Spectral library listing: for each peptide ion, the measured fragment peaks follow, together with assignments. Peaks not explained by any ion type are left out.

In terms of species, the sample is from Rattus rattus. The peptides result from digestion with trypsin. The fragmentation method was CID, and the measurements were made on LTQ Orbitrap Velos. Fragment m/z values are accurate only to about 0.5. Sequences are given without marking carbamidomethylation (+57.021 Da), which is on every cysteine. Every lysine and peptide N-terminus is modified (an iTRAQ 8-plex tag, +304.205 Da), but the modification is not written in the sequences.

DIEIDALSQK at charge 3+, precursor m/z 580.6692
333.83	11	y3^2
388.36	8	b4^2
420.35	8	b1
445.87	21	b5^2
451.39	100	y1
452.40	14	y1 M+1
481.37	58	b6^2
533.35	10	b2
537.86	32	b7^2
648.45	8	y3-H2O
649.45	9	y3-NH3
662.45	31	b3
663.44	8	b3 M+1
666.47	79	y3
667.45	17	y3 M+1
775.56	11	b4
779.56	10	y4
890.53	27	b5
891.53	7	b5 M+1
961.59	67	b6
962.59	25	b6 M+1
1074.64	18	b7
1075.65	9	b7 M+1
Conf.: confident

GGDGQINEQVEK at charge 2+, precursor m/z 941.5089
362.31	32	b1
451.54	24	y1
591.52	66	b4
679.76	32	y3
719.48	23	b5
807.65	18	y4
832.54	32	b6
833.60	19	b6 M+1
1050.88	66	y6
1163.86	38	y7
1203.74	100	b9
1285.96	28	b10-NH3
1303.00	32	b10
1431.86	41	b11
Conf.: confident

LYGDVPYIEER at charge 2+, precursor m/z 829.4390
304.24	20	y2
390.38	8	a1
418.34	41	b1
419.35	4	b1 M+1
553.39	9	a2
581.40	17	b2
582.47	4	b2 M+1
638.45	5	b3
753.52	70	b4
754.49	18	b4 M+1
789.47	4	y6-NH3
806.52	30	y6
807.50	5	y6 M+1
852.59	24	b5
853.57	8	b5 M+1
887.58	4	y7-H2O
905.55	100	y7
906.57	34	y7 M+1
1020.56	8	y8
1077.57	40	y9
1078.57	18	y9 M+1
1112.65	6	b7
1225.70	5	b8
1226.71	4	b8 M+1
1240.64	77	y10
1241.60	47	y10 M+1
1483.69	4	b10
Conf.: confident

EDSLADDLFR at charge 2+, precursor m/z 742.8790
434.40	31	b1
435.34	30	y3
532.41	14	y4-H2O
549.42	100	b2
636.39	11	b3
820.56	9	b5
935.65	44	b6
936.56	53	y8
937.71	16	y8 M+1
1050.61	17	b7
1051.58	53	y9
Conf.: confident